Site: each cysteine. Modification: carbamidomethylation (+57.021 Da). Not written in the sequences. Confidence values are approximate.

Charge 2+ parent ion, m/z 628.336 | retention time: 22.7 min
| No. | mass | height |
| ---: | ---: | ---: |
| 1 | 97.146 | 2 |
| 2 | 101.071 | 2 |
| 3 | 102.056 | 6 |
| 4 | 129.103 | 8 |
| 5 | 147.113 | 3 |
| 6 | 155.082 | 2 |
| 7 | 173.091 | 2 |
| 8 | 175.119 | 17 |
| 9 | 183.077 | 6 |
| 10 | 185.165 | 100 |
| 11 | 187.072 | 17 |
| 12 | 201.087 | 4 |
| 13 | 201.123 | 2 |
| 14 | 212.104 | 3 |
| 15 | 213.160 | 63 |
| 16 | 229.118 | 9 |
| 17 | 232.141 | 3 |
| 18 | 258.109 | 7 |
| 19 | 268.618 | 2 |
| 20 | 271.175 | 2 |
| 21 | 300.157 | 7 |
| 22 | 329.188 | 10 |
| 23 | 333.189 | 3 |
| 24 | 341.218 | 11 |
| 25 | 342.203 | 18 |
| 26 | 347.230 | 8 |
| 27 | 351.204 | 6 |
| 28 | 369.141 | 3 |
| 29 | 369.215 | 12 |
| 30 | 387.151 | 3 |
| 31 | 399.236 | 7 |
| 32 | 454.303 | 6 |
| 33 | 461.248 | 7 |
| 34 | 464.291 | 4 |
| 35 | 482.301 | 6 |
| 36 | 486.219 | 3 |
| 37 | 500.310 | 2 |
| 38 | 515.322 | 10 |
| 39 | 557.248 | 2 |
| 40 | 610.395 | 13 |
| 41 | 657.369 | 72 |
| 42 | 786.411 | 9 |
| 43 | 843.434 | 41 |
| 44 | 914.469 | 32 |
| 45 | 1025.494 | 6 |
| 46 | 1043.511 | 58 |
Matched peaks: {"imm(Q)": 101.071, "imm(E)": 102.056, "internal EA-CO": 173.091, "y(1)": 175.119, "internal EA-H2O": 183.077, "a(2)": 185.165, "internal GE": 187.072, "internal EA": 201.087, "internal VE-CO": 201.123, "b(2)": 213.160, "internal VE": 229.118, "y(2)": 232.141, "internal EAG": 258.109, "internal VEA": 300.157, "y(6)²⁺": 329.188, "y(3)": 333.189, "b(3)": 342.203, "internal EAGE": 387.151, "y(4)": 461.248, "y(6)": 657.369, "y(7)": 786.411, "y(8)": 843.434, "y(9)": 914.469, "y(10)-H2O": 1025.494, "y(10)": 1043.511}
Best hit: IVEAGEPVQTGR (confidence 0.99)
Mods: none | Elemental formula: C53H90N16O19 | Calculated monoisotopic mass: 1254.6568 Da | Cleavages seen: 9 of 11 | Protein match: Uncharacterized protein (Pden_2758, A1B5P8) | Organism: Paracoccus denitrificans | Order not shown by the fragments: I1-V2, P7-V8

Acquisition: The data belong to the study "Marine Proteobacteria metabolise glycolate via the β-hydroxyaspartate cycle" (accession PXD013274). organism=Paracoccus denitrificans PD1222. Sample details: strain: PD1222; material: cells; time: mid-exponential phase; extract: SDS lysate, tryptic peptides (SP3). Enzymatic digestion was performed using trypsin. Spectra from Q Exactive.